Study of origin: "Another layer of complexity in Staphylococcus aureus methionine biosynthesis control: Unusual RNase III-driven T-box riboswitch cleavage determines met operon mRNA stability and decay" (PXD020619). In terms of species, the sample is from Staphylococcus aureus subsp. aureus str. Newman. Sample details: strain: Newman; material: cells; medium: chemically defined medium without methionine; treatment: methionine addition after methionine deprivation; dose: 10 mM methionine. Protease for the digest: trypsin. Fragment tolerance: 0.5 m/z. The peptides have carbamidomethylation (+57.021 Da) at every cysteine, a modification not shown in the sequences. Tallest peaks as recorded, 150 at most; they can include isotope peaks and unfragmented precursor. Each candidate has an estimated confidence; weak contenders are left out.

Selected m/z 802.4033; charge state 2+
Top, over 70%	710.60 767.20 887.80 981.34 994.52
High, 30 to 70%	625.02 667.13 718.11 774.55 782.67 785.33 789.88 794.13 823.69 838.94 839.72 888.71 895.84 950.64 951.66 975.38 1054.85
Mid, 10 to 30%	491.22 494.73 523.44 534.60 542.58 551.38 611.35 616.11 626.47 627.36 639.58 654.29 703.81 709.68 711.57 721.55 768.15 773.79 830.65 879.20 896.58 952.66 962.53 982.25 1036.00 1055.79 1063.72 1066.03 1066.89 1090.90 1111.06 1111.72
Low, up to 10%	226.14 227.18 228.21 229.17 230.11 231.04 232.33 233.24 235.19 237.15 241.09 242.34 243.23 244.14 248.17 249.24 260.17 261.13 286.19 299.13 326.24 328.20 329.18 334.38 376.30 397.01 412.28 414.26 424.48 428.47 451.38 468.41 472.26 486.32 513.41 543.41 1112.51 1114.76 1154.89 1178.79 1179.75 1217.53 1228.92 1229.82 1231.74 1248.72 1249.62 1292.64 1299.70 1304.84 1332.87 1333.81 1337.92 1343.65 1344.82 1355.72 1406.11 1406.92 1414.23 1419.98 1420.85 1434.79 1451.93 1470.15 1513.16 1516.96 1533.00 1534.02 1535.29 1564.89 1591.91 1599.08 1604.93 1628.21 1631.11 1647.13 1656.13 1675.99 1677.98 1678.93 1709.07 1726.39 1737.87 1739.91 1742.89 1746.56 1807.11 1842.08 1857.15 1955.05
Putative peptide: YPDDYPVQIVTGAR(+10), 30%
Precursor neutral mass: 1602.792 Da
Annotated peaks: 261.13 b2, 376.30 b3, 414.26 y4, 491.22 b4, 513.41 y5, 626.47 y6, 654.29 b5, 950.64 y9, 1343.65 y12